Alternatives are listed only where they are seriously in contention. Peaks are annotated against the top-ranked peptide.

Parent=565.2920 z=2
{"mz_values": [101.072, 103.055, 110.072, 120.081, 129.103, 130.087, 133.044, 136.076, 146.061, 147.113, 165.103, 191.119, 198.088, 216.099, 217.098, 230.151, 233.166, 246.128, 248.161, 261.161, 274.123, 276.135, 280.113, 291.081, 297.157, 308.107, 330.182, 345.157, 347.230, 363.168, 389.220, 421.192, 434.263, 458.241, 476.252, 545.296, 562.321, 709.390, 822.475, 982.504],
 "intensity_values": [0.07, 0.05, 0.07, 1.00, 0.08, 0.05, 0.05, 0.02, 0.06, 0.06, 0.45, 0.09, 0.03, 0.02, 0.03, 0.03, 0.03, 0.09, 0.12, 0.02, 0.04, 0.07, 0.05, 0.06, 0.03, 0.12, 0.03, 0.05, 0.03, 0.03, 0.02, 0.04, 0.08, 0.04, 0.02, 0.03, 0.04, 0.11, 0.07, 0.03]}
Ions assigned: {"147.113": "y1+", "248.161": "y2+", "347.230": "y3+", "434.263": "y4+", "562.321": "y5+", "709.390": "y6+", "822.475": "y7+", "982.504": "y8+", "308.107": "b2+", "421.192": "b3+", "129.103": "y1-H2O+", "130.087": "y1-NH3+", "230.151": "y2-H2O+", "545.296": "y5-NH3+", "280.113": "a2+", "198.088": "QS-H2O internal", "216.099": "QS internal", "233.166": "LF-CO internal", "246.128": "C(cam)L-CO internal", "261.161": "LF internal", "274.123": "C(cam)L internal", "276.135": "FQ internal", "345.157": "FQS-H2O internal", "363.168": "FQS internal", "389.220": "LFQ internal", "476.252": "LFQS internal", "101.072": "immonium Q", "120.081": "immonium F", "133.044": "immonium C(cam)"}
Putative peptide: FC(cam)LFQSVTK - confident, 99%
Modifications: carbamidomethylation on C2; Chemical formula: C52H80N12O14S; Monoisotopic mass: 1128.5638 Da; Share of listed intensity explained: 73%; Protein match: Transferrin (O97971); Protein positions: 14-22; Taxon: Equus caballus; Precursor neutral mass: 1128.569 Da

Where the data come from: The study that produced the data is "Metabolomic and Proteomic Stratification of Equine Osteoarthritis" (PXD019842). Organism of origin: Equus caballus. The proteins underwent trypsin digestion. The spectra were recorded on Q Exactive.